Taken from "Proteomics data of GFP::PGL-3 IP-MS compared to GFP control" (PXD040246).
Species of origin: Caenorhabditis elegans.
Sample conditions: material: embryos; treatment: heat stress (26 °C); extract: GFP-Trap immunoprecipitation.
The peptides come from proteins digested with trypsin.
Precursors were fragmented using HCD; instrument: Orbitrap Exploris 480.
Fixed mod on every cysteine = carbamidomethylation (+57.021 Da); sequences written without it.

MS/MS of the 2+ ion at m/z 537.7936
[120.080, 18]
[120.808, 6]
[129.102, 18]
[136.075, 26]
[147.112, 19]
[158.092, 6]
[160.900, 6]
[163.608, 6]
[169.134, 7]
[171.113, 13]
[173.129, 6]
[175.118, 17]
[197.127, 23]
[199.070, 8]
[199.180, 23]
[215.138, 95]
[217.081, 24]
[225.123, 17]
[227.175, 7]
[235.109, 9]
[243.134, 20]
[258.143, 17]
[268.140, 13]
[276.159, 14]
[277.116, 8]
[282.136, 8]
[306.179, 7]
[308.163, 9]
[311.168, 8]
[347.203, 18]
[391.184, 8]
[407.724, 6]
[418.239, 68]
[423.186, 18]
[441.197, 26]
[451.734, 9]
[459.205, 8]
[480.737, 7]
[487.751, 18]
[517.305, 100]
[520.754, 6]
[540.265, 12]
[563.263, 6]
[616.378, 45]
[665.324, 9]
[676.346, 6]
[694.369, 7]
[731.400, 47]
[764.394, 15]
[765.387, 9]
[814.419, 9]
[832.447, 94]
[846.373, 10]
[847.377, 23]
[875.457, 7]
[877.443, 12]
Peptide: ELTDVVAATR
Match probability: 0.99
Modifications: none; Chemical formula: C45H79N13O17; Calculated mass: 1073.5717 Da; Precursor mass error: +0.9 ppm; Bonds covered: 7 of 9; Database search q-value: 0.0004; From protein: Non-muscle myosin heavy chain II (nmy-2, Q22869); Residues: 1443-1452; Species: Caenorhabditis elegans; Observed mass: 1073.573 Da; Order not shown by the fragments: E1-L2, A8-T9
Peak assignments:
mz,ion
517.305,y5
215.138,a2
832.447,y8
418.239,y4
731.400,y7
616.378,y6
441.197,b4-H2O
217.081,internal TD
243.134,b2
347.203,y3
225.123,b2-H2O
175.118,y1
171.113,internal VA
540.265,b5-H2O
199.070,internal TD-H2O
459.205,b4
407.724,y8-H2O 2+
158.092,y1-NH3